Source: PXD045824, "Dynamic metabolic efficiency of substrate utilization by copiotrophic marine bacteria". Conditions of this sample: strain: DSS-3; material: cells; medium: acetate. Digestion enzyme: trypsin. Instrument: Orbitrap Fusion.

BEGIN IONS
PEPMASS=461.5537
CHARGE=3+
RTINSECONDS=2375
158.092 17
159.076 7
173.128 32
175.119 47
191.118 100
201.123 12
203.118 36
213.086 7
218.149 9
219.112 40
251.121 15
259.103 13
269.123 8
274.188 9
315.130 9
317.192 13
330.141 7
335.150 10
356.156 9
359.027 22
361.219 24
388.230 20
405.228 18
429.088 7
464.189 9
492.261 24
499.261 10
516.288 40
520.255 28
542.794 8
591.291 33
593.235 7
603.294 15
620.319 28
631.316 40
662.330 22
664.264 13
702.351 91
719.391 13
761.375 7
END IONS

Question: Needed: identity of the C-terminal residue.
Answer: It is arginine (R).

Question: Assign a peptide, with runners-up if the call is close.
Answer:
* SNAHPIVAEEC[+57.0215]R | almost certain

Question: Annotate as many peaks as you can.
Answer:
175.12	y1
335.15	y2
464.19	y3
593.24	y4
664.26	y5
591.29	y10++
620.32	b6
719.39	b7
158.09	y1-NH3
603.29	b6-NH3
702.35	b7-NH3
Likely co-fragmented peptide: AFADQAAAR [z=2] - b2 219.11, y3 317.19, y4 388.23, y5 516.29, y6 631.32